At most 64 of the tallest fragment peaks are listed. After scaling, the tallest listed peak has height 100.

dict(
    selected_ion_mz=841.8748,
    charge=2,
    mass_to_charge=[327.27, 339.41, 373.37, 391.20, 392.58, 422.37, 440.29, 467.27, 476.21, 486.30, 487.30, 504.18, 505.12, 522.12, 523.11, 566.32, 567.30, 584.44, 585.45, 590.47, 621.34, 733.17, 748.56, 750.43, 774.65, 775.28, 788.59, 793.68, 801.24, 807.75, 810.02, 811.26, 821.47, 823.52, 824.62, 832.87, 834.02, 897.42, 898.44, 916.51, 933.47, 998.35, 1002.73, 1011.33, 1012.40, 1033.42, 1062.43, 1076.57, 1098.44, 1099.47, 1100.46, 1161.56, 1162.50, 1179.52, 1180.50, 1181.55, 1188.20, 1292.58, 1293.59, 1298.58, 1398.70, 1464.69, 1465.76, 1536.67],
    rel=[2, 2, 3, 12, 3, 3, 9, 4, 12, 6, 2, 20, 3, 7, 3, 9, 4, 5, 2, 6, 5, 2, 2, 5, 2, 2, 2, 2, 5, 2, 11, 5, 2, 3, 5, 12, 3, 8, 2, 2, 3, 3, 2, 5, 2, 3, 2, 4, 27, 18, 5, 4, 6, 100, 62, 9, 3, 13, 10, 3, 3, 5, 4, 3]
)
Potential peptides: {"M[Oxidation]AGDLPANFEVEMDK": "99%"}
PTMs: oxidation on M1 | Elemental formula: C71H111N17O26S2 | Calculated monoisotopic mass: 1681.7328 Da | Mass error: +1.4 ppm | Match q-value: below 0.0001 | Order not shown by the fragments: M1-A2, G3-D4, P6-A7, E12-D14
Labelled peaks: {"391.20": "b4+", "440.29": "y7-H2O++", "476.21": "a5+", "486.30": "b5-H2O+", "487.30": "b5-H2O+ M+1", "504.18": "b5+", "522.12": "y4+", "523.11": "y4+ M+1", "590.47": "y10++", "621.34": "y5+", "750.43": "y6+", "832.87": "prec-H2O++", "897.42": "y7+", "898.44": "y7+ M+1", "916.51": "b9-NH3+", "933.47": "b9+", "1011.33": "y8+", "1012.40": "y8+ M+1", "1062.43": "b10+", "1162.50": "y10-NH3+", "1179.52": "y10+", "1180.50": "y10+ M+1", "1292.58": "y11+", "1293.59": "y11+ M+1", "1464.69": "y13+", "1465.76": "y13+ M+1", "1536.67": "b14+"}

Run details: The study covers Bathymodiolus thermophilus and Bathymodiolus azoricus. Recorded for this sample: material: gill tissue. Enzyme used for proteolysis: trypsin. Low-resolution MS/MS; allow 0.5 m/z on fragment masses.